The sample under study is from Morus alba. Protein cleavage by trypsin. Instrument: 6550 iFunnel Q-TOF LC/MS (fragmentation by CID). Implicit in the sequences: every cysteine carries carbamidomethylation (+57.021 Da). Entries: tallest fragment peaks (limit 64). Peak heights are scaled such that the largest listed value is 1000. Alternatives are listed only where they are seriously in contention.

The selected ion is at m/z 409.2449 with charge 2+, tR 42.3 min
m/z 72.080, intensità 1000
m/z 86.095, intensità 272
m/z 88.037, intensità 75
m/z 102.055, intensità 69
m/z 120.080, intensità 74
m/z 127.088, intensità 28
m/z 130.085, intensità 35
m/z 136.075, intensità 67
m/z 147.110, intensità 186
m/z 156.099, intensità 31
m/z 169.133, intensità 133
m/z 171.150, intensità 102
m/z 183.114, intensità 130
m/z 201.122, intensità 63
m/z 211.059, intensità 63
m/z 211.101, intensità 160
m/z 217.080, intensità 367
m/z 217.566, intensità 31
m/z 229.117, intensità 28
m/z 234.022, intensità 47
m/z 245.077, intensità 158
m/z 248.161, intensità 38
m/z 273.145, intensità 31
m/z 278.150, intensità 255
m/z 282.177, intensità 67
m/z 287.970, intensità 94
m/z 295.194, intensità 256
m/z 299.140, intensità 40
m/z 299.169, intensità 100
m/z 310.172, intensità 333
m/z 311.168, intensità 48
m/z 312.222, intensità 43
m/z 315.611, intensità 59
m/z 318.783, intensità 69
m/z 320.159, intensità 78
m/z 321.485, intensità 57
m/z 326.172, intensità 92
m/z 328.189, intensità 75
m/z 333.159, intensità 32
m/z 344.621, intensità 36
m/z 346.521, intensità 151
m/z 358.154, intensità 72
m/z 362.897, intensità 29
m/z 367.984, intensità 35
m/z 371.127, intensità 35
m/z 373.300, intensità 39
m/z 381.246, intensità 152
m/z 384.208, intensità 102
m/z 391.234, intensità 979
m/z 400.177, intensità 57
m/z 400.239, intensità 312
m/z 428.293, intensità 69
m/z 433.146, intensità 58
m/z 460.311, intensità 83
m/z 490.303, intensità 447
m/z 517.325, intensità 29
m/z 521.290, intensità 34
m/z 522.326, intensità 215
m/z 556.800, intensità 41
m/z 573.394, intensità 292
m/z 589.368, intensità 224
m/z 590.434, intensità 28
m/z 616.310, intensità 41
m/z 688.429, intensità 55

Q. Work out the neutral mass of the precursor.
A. 816.475 Da. Working: subtract the proton mass 1.00728 from the m/z, then multiply by 2.

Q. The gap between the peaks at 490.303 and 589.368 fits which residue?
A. Measured gap 99.065 versus residue mass 99.068: a match to valine (V).

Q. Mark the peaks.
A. y1 at 147.11, y2 at 278.15, y3 at 391.23, y4 at 490.30, y5 at 589.37, y5^2+ at 295.19, y6 at 688.43, b2 at 229.12, b3 at 328.19, y1-17 at 130.09, b3-18 at 310.17, b5-18 at 522.33, a1 at 102.06, a2 at 201.12, prec-18^2+ at 400.24, immonium V at 72.08, immonium L/I at 86.10

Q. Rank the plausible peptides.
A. EVVVLMK [99%]

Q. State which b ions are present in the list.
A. b2 and b3.

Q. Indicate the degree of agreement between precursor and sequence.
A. The calculated m/z equals 409.2462; accordingly, the error equals -3.3 ppm.

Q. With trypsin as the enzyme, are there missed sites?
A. There are none.

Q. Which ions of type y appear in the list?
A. y1, y2, y3, y4, y5 and y6.